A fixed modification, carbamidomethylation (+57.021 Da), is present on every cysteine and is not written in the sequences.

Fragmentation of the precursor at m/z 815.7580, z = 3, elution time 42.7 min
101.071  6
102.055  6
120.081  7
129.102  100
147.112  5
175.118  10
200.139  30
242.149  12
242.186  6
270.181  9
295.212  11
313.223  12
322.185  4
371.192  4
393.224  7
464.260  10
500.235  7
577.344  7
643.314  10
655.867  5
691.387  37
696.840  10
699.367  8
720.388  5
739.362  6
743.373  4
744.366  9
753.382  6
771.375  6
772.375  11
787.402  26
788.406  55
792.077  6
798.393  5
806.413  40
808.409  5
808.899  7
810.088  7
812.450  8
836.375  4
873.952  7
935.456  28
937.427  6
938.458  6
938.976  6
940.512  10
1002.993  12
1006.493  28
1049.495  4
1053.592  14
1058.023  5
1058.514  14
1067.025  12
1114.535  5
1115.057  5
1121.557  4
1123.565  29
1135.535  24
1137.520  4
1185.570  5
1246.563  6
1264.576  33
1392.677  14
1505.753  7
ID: AKLQEEIQLKEEAEN[+0.9840]NLAAFR - 0.95
Calculated monoisotopic mass: 2444.2547 Da
Explained intensity: 65%
Bond coverage: 19 of 20
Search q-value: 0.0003
Measured neutral mass: 2444.252 Da
Stretches of unproven order: none
Ions assigned: y1 at 175.118, y2 at 322.185, y3 at 393.224, y4 at 464.260, y5 at 577.344, y6 at 691.387, y7 at 806.413, y8 at 935.456, y9 at 1006.493, y10 at 1135.535, y11 at 1264.576, y12 at 1392.677, y12 2+ at 696.840, y13 at 1505.753, y13 2+ at 753.382, y15 2+ at 873.952, y17 2+ at 1002.993, y18 2+ at 1067.025, y19 2+ at 1123.565, y20 3+ at 792.077, b2 at 200.139, b3 at 313.223, b6 at 699.367, b7 at 812.450, b8 at 940.512, b9 at 1053.592, b11 2+ at 655.867, b12 2+ at 720.388, y11-H2O at 1246.563, y14-H2O 2+ at 808.409, y14-NH3 2+ at 808.899, y18-H2O 2+ at 1058.023, y18-NH3 2+ at 1058.514, y19-NH3 2+ at 1115.057, b3-H2O at 295.212, precursor-NH3 3+ at 810.088, internal LQ at 242.149, internal KL at 242.186, internal LQE at 371.192, internal LQEE at 500.235, imm(Q) at 101.071, imm(E) at 102.055, imm(F) at 120.081

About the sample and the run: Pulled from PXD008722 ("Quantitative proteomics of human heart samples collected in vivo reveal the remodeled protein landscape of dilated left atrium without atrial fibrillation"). The sample was taken from Homo sapiens. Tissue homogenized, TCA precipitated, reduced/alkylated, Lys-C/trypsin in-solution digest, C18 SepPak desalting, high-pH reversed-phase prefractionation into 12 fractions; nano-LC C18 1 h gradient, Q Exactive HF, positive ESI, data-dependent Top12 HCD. The sample: material: right atrium biopsy; clinical group: mitral valve regurgitation; fraction: 2. Cleavage enzyme: trypsin. Fragmentation by HCD.